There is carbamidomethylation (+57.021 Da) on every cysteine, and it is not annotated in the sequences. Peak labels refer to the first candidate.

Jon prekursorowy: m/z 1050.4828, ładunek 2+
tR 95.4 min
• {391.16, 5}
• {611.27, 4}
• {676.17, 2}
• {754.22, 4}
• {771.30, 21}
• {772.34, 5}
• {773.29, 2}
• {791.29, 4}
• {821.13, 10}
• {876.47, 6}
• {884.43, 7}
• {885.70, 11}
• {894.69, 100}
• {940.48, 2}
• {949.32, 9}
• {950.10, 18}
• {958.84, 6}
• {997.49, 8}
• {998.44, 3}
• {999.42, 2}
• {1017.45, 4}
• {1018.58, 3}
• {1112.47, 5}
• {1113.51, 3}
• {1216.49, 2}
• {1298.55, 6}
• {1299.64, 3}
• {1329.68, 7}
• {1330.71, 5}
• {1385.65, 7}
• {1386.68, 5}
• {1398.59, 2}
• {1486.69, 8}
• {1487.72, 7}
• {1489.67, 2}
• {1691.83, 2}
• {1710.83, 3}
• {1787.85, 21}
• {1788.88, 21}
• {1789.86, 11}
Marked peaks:
ion	m/z
y3 +KDE	391.16
y5 +GY	611.27
y6 +C	771.30
y7 +I	884.43
y8 +L	997.49
y9 +D	1112.47
y11 +GE	1298.55
y12 +S	1385.65
y13 +T	1486.69
y16 +PGF	1787.85
y16++	894.69
b12	1216.49
b13 +I	1329.68
b14 +C	1489.67
y6-NH3	754.22
y16-H2O++	885.70
y17-H2O++	949.32
b16-H2O	1691.83
y6 M+1	772.34
y8 M+1	998.44
y9 M+1	1113.51
y11 M+1	1299.64
b13 M+1	1330.71
y12 M+1	1386.68
y13 M+1	1487.72
y16 M+1	1788.88
Candidates:
#1 AIQPGFTSGEDLICGYKDE | 99%
Formula: C91H138N22O33S | Calculated mass: 2098.9517 Da | Error: -0.3 ppm | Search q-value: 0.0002 | From protein: tRNA-aminoacylation cofactor arc1 (SPAC30C2.04, Q9P6K7) | Protein positions: 404-422 | Observed mass: 2098.951 Da | Order not shown by the fragments: A1-Q3, P4-F6, G9-E10, G15-Y16, K17-E19

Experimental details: The sample analysed here came from Schizosaccharomyces pombe OY26. Recorded for this sample: strain: oy26; material: whole cell lysate; extract: in-gel digest with GluC. Peptides were generated by digestion with Glu-C. For these measurements the instrument was LTQ Orbitrap Elite and fragmentation was done by CID. Fragment tolerance: 0.5 m/z.